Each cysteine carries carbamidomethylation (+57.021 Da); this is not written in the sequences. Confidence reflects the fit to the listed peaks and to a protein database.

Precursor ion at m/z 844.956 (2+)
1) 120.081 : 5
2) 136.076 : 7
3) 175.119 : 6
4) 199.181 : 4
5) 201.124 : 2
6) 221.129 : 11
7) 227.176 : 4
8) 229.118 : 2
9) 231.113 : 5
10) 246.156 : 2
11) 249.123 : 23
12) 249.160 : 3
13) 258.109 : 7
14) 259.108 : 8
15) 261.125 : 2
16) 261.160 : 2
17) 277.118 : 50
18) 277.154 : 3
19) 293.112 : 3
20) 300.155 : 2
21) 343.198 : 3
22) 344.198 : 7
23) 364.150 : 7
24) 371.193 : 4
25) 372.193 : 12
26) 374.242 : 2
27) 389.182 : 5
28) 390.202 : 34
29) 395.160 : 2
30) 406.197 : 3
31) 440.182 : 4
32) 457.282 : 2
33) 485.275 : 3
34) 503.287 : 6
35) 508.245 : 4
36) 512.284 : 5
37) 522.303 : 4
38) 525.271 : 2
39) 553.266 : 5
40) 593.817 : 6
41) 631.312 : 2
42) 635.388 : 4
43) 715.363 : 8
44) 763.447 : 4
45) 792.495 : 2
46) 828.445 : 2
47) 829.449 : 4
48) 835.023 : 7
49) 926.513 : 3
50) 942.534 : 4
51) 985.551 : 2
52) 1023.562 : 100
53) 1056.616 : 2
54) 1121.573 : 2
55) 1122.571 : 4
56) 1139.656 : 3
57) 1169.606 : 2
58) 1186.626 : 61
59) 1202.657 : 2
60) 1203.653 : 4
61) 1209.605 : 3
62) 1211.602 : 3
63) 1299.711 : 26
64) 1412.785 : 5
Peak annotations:
175.119	y1 +R
246.156	y2 +A
522.303	y4 +YL
635.388	y5 +I
763.447	y6 +Q
926.513	y7 +Y
1023.562	y8 +P
512.284	y8²⁺
1186.626	y9 +Y
593.817	y9²⁺
1299.711	y10 +I
1412.785	y11 +I
277.118	b2 +EF
390.202	b3 +I
503.287	b4 +I
1169.606	y9-NH3
259.108	b2-H2O
372.193	b3-H2O
485.275	b4-H2O
249.123	a2
199.181	II-CO internal
227.176	II internal
249.160	IY-CO internal
261.125	YP internal
261.160	FI internal
277.154	IY internal
374.242	FII internal
389.182	PYQ internal
120.081	immonium F
136.076	immonium Y
Best hit: EFIIYPYQIYLAR (very strong)
Molecular formula: C84H121N17O20; Matched intensity: 76%; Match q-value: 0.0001; Protein's organism: Synechocystis sp.; Measured neutral mass: 1687.897 Da; Stretches of unproven order: E1-F2, Y10-L11

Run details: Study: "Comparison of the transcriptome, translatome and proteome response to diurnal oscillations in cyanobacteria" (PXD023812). Sample origin: Synechocystis sp. PCC 6803 substr. GT-I. Sample details: strain: PCC 6803 substrain GT-I; material: cells; medium: BG-11; setting: turbidostat photobioreactor, artificial day-night light regime, 7% CO2. Peptides were produced with trypsin as the protease. How were the spectra acquired? On Q Exactive HF, using HCD.